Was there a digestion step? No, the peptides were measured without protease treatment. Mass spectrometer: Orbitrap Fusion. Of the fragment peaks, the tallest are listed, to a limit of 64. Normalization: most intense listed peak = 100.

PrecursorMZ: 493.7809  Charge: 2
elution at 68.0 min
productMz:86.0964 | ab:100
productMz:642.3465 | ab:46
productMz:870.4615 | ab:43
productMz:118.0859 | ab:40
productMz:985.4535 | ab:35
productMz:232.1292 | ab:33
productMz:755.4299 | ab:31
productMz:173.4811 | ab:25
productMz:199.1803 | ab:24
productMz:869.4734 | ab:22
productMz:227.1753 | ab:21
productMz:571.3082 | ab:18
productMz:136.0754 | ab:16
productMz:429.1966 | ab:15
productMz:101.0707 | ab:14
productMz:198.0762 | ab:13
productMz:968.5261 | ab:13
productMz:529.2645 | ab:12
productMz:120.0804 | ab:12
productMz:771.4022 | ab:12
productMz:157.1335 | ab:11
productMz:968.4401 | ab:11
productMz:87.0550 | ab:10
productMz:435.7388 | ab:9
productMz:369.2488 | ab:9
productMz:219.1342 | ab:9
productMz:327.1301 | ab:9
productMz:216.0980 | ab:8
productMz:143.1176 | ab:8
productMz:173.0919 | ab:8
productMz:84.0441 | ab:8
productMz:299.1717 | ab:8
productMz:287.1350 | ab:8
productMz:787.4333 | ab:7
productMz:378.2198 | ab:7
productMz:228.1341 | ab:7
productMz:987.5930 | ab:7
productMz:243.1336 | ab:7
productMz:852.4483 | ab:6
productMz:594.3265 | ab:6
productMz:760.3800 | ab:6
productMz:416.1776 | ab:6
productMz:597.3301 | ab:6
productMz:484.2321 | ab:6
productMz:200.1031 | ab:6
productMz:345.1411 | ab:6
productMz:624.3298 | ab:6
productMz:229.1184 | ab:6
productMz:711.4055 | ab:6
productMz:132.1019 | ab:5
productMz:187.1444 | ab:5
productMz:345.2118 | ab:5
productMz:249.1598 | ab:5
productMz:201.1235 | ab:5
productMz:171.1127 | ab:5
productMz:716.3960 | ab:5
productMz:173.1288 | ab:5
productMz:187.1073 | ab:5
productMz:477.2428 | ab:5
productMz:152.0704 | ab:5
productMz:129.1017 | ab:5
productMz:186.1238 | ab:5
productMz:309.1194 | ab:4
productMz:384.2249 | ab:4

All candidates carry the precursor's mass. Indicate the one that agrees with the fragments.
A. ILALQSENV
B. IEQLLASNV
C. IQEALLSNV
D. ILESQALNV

Best fit: D
b and y ion matches: 6 for A, 5 for B, 4 for C and 9 for D.

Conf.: 95%
Peak assignments: 84.0441: imm. E-H2O; 86.0964: imm. L/I; 87.0550: imm. N; 101.0707: imm. Q; 118.0859: y1; 199.1803: a2; 200.1031: internal-QA; 216.0980: internal-SQ; 227.1753: b2; 228.1341: internal-LN; 232.1292: y2; 243.1336: internal-LE; 287.1350: internal-SQA; 299.1717: internal-ALN; 327.1301: internal-ESQ-H2O; 345.1411: internal-ESQ; 345.2118: y3; 416.1776: internal-ESQA; 571.3082: b5; 624.3298: b6-H2O; 642.3465: b6; 755.4299: b7; 760.3800: y7; 852.4483: b8-NH3; 869.4734: b8